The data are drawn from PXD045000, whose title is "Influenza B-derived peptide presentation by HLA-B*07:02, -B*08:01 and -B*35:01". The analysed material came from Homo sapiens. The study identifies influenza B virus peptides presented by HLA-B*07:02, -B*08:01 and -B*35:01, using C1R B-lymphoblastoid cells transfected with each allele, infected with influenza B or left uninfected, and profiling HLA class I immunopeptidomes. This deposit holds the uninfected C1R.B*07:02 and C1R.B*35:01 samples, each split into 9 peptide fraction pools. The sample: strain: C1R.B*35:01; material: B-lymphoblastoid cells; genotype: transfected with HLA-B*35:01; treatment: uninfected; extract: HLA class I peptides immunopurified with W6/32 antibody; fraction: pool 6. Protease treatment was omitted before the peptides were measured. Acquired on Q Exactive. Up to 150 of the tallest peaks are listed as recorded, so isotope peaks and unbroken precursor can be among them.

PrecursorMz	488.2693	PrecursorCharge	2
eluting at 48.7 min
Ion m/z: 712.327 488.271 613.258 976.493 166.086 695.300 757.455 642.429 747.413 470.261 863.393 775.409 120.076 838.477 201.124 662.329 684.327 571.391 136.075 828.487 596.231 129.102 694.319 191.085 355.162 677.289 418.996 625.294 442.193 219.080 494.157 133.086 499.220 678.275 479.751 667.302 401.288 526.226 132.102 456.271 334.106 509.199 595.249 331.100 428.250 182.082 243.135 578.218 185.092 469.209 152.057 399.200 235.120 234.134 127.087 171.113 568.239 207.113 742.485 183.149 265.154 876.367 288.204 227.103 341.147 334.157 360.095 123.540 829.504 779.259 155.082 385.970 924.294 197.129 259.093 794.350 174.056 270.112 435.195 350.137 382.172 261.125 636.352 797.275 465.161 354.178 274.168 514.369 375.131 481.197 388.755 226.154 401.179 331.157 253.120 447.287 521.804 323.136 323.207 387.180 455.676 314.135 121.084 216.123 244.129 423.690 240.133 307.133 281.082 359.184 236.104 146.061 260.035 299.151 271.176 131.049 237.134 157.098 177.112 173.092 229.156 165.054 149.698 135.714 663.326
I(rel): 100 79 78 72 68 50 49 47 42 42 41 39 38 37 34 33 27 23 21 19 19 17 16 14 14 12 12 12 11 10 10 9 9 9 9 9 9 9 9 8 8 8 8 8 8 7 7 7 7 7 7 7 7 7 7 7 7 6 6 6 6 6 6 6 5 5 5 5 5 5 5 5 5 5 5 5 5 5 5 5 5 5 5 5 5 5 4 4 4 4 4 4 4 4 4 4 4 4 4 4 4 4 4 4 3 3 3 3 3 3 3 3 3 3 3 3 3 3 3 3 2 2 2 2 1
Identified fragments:
- y1+, 132.102
- y2+, 288.204
- y3+, 401.288
- y4+, 514.369
- y5+, 571.391
- y6+, 642.429
- y7+, 757.455
- y8+, 828.487
- b2+, 219.080
- b3+, 334.106
- y2-NH3+, 271.176
- b2-CH4SO+, 155.082
- b4-CH4SO+, 341.147
- a2+, 191.085
- precursor-CH4SO++, 456.271
- precursor-NH3++, 479.751
- precursor++, 488.271
Top candidate: M(+15.99)ADAGILRL (prob. 0.90)
Modifications: oxidation on M1
Formula: C41H74N12O13S
Error: +2.2 ppm
Source protein: Leucine--tRNA ligase, cytoplasmic (LARS1, Q9P2J5)
Position in protein: 759-767
Protein's organism: Homo sapiens
Measured neutral mass: 974.524 Da
Residues whose order the peaks leave open: none